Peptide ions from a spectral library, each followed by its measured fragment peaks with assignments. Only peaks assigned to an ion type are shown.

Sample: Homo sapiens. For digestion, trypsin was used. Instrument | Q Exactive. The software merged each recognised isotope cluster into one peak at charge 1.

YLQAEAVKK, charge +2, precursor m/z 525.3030
{101.071, 21} "imm Q"; {102.055, 9} "imm E"; {129.103, 62} "y1-H2O"; {130.087, 19} "y1-NH3"; {136.076, 100} "imm Y"
{147.113, 26} "y1"; {171.113, 3} "int AV"; {201.087, 5} "int AE"; {242.150, 5} "int LQ"; {249.160, 71} "a2"
{257.198, 4} "y2-H2O"; {272.125, 7} "int AEA"; {275.208, 14} "y2"; {277.155, 13} "b2"; {371.192, 5} "int AEAV"
{374.276, 4} "y3"; {378.225, 8} "y7-H2O^2+"; {400.183, 4} "int QAEA"; {445.314, 8} "y4"; {574.359, 5} "y5"
{645.394, 22} "y6"; {755.448, 6} "y7-H2O"; {756.427, 33} "y7-NH3"; {773.452, 24} "y7"; {886.539, 5} "y8"
Confidence in the match: near certain

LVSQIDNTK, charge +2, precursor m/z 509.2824
{101.071, 8} "imm Q"; {129.103, 26} "y1-H2O"; {130.087, 5} "y1-NH3"; {147.113, 13} "y1"; {185.165, 100} "a2"
{187.108, 17} "int VS"; {213.160, 23} "b2"; {216.098, 24} "int SQ"; {230.078, 3} "int DN"; {242.150, 7} "int QI"
{248.161, 6} "y2"; {329.182, 3} "int SQI"; {345.177, 4} "y3-NH3"; {357.176, 3} "int QID"; {362.204, 14} "y3"
{444.209, 3} "int SQID"; {460.206, 3} "y4-NH3"; {477.231, 15} "y4"; {590.315, 21} "y5"; {701.347, 7} "y6-NH3"
{718.376, 3} "y6"; {787.391, 4} "y7-H2O"; {788.381, 6} "y7-NH3"; {805.405, 53} "y7"; {904.470, 3} "y8"
Confidence in the match: near certain